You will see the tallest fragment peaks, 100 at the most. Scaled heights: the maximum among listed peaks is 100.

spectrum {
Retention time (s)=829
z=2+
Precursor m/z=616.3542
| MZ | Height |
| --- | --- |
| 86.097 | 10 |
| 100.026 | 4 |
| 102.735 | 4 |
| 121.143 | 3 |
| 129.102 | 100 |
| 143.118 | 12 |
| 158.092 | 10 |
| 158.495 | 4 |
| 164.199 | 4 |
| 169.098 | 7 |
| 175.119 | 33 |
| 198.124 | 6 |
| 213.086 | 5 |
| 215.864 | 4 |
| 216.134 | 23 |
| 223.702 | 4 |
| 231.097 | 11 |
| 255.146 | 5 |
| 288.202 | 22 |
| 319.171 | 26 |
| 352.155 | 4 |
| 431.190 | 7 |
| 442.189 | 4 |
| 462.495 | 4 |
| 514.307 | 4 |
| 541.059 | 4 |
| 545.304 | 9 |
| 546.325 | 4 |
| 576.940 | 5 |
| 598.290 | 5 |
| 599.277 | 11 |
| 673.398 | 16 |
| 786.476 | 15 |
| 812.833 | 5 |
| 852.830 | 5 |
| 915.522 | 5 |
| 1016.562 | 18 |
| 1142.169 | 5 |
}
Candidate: SKTEIKQELR, 99%
Modified residues: none
Precursor error: +0.5 ppm
Explained intensity: 39%
Bonds covered: 7 of 9
Protein match: 2,3,4,5-tetrahydropyridine-2,6-dicarboxylate N-acetyltransferase (dapD, A0A0B6AS09)
Organism: Priestia megaterium
Measured neutral mass: 1230.694 Da
Order not shown by the fragments: S1-K2, Q7-E8
Interpreted peaks: y1 = 175.12, y2 = 288.20, y4 = 545.30, y5 = 673.40, y6 = 786.48, y7 = 915.52, y8 = 1016.56, b2 = 216.13, y1-NH3 = 158.09, b2-H2O = 198.12, imm. L/I = 86.10

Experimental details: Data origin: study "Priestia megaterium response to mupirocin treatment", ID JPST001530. Biological source: Priestia megaterium NBRC 15308 = ATCC 14581. Sample conditions: strain: NBRC 15308 (ATCC 14581). The protease used was trypsin. Instrument used: Q Exactive.